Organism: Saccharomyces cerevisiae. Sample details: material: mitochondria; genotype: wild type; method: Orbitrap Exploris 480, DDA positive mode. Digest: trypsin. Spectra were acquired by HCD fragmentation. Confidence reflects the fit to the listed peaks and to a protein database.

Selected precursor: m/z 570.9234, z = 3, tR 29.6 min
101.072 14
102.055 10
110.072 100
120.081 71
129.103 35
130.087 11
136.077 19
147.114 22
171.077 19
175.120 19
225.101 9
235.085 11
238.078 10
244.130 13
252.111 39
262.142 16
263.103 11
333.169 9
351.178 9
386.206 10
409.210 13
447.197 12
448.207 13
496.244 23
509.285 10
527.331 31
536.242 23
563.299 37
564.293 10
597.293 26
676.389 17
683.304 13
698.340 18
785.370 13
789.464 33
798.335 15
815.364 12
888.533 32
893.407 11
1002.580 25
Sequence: KDYEFDQSTTSFDK
Confidence: near certain
Chemical formula: C75H107N17O29; Mass error: +3.7 ppm; Intensity explained: 43%; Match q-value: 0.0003; From protein: Medium-chain fatty acid ethyl ester synthase/esterase 2 (EHT1, P38295); Protein's organism: Saccharomyces cerevisiae; Residues the ladder does not order: K1-D2, Y3-E4
Matched peaks: imm(Q) at 101.07, imm(E) at 102.06, imm(F) at 120.08, y1-H2O at 129.10, y1-NH3 at 130.09, imm(Y) at 136.08, y1 at 147.11, b2 at 244.13, y2 at 262.14, y3 at 409.21, y8-H2O^2+ at 448.21, y4 at 496.24, b4 at 536.24, y5 at 597.29, b5 at 683.30, y6 at 698.34, y7 at 785.37, b6 at 798.34